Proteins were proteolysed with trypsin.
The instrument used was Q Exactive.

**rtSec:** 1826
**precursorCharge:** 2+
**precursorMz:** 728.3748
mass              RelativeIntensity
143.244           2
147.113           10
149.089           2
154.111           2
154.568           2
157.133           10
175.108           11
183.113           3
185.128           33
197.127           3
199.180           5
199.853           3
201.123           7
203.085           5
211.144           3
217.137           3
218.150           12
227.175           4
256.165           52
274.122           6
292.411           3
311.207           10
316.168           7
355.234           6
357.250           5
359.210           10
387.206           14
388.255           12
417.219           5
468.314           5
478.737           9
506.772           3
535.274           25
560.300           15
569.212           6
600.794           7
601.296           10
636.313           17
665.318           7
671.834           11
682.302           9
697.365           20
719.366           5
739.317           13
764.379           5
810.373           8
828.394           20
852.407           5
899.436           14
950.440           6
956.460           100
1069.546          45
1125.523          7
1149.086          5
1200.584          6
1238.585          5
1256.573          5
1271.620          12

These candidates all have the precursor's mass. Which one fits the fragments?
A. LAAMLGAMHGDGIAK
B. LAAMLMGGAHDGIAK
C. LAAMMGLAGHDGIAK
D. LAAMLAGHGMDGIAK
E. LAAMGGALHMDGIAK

A.

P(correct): 99%
Labelled peaks:
- y(1), 147.113
- a(2), 157.133
- b(2), 185.128
- y(2)-NH3, 201.123
- internal AM, 203.085
- y(2), 218.150
- b(3), 256.165
- internal AAM, 274.122
- internal AML, 316.168
- a(4), 359.210
- b(4), 387.206
- y(4), 388.255
- y(10)++, 478.737
- y(11)++, 535.274
- y(6), 560.300
- y(12)++, 600.794
- y(12)++ 13C, 601.296
- y(13)++, 636.313
- y(14)++, 671.834
- y(7), 697.365
- p-H2O++, 719.366
- y(8), 828.394
- y(9), 899.436
- y(10), 956.460
- y(11), 1069.546
- b(12), 1125.523
- y(12), 1200.584
- b(13), 1238.585
- y(13), 1271.620